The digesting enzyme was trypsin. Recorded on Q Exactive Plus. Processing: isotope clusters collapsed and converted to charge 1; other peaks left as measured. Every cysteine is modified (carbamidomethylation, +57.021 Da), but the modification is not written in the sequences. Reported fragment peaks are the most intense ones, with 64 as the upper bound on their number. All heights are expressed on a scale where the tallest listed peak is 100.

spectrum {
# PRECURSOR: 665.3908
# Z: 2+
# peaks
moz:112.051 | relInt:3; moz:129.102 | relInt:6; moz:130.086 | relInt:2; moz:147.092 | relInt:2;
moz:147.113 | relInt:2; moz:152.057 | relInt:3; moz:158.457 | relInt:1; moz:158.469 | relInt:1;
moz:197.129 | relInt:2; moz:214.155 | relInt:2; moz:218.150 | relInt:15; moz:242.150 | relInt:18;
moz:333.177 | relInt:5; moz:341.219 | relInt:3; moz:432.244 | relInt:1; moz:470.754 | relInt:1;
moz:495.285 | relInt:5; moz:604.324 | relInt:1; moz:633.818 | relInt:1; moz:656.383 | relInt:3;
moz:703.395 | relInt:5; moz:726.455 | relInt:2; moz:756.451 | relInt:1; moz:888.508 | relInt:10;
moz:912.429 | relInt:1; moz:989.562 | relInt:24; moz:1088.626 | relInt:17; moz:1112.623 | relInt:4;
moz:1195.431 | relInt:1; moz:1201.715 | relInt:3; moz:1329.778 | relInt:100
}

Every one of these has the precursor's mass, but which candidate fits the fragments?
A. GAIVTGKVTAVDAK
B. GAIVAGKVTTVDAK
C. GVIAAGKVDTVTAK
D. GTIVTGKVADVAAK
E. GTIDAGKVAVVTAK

Choose A, GAIVTGKVTAVDAK.

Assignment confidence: confident, 99%
Peak assignments: 147.113 [y1]; 218.150 [y2]; 333.177 [y3]; 432.244 [y4]; 604.324 [y6]; 703.395 [y7]; 888.508 [y9]; 989.562 [y10]; 495.285 [y10^2]; 1088.626 [y11]; 1201.715 [y12]; 242.150 [b3]; 341.219 [b4]; 726.455 [b8]; 1112.623 [b12]; 129.102 [y1-18]; 130.086 [y1-17]; 214.155 [a3]; 656.383 [precursor-18^2]; 1329.778 [precursor]